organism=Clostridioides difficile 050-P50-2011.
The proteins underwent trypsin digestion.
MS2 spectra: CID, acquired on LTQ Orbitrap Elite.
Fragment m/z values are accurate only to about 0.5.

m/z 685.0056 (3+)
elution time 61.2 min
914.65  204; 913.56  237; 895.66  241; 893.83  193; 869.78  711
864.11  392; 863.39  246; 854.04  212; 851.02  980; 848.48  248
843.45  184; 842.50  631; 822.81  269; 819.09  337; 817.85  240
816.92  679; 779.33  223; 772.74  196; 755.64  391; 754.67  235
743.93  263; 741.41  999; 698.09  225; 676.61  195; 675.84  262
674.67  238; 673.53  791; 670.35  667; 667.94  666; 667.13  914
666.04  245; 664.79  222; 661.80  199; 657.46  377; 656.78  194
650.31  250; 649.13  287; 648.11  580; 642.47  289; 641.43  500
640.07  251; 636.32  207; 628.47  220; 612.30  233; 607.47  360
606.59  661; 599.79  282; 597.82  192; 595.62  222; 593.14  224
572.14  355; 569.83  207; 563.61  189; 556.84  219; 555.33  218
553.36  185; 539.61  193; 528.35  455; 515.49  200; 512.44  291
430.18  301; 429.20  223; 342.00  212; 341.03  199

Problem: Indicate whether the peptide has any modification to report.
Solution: Modified: yes (oxidation on M17).

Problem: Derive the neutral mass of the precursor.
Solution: That works out to 2051.995 Da: (m/z − 1.00728) × 3.

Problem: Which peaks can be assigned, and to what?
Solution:
y4	555.33
y5 +D	670.35
y6 +A	741.41
y8 +AT	913.56
y10^2+ +AQ	556.84
b5	528.35
b6 +L	641.43
b13-H2O^2+	648.11
y11^2+ or b12^2+	606.59
b8 or y7	842.50

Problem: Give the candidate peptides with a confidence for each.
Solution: LSQAQLNSVAQATADFM[Oxidation]NK (firm, 99%)

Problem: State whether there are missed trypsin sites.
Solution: No missed cleavages.

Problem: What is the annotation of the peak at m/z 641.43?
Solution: m/z 641.43 corresponds to b6, i.e. the first 6 residues (LSQAQL), charge 1+.

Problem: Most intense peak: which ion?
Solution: Identity of m/z 741.41: y6 - the last 6 residues (ADFMNK), charge 1+.

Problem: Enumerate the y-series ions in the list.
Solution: y4, y5, y6, y8 and y10.